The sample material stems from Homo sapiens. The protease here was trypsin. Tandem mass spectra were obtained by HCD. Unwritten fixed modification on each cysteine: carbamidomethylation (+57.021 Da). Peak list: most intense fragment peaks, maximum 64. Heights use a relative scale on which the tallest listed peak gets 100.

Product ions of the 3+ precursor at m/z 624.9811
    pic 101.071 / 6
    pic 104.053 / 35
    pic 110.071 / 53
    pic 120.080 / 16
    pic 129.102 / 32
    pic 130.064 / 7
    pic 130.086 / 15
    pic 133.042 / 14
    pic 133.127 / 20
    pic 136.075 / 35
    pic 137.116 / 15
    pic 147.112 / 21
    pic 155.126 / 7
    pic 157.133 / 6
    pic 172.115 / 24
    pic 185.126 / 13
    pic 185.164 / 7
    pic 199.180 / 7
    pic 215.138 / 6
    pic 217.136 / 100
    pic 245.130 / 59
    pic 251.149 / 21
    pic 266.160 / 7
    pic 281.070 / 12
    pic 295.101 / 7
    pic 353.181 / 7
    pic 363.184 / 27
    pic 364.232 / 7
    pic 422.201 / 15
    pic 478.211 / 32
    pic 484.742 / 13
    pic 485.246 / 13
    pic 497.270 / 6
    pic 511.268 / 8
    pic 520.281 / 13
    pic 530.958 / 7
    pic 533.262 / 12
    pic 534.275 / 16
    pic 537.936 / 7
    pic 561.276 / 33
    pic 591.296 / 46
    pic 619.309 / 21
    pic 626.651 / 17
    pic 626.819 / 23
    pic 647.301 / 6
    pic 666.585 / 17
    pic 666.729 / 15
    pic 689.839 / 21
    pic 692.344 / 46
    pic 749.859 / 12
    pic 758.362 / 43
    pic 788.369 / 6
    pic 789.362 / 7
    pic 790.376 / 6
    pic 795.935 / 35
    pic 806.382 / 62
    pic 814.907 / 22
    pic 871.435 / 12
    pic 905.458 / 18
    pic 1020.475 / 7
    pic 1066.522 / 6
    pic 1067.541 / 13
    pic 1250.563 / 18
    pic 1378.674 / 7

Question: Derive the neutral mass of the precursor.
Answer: 1871.921 Da, calculated as (m/z − 1.00728) × 3.

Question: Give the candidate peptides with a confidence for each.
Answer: MLIHKTEDVNTLDSEK
Match probability: 0.99

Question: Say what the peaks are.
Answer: {"147.112": "y1 +K", "363.184": "y3 +SE", "478.211": "y4 +D", "591.296": "y5 +L", "692.344": "y6 +T", "806.382": "y7 +N", "905.458": "y8 +V", "1020.475": "y9 +D", "1250.563": "y11 +TE", "1378.674": "y12 +K", "689.839": "y12 2+", "758.362": "y13 2+ +H", "814.907": "y14 2+ +I", "871.435": "y15 2+ +L", "245.130": "b2 +ML", "484.742": "b8 2+", "1067.541": "b9 +V", "534.275": "b9 2+", "129.102": "y1-H2O", "130.086": "y1-NH3", "130.064": "y2-NH3 2+", "788.369": "y7-H2O", "789.362": "y7-NH3", "749.859": "y13-NH3 2+", "790.376": "b14-H2O 2+", "217.136": "a2", "619.309": "prec-NH3 3+", "215.138": "TL internal", "251.149": "IH internal", "266.160": "HK internal", "364.232": "LIH internal", "104.053": "Imm-M", "110.071": "Imm-H", "485.246": "b8 2+ isotope"}

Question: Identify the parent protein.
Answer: Serine/threonine-protein phosphatase 6 regulatory ankyrin repeat subunit B (ANKRD44, Q8N8A2), residues 26 to 41.

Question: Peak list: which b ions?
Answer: b2, b8 and b9.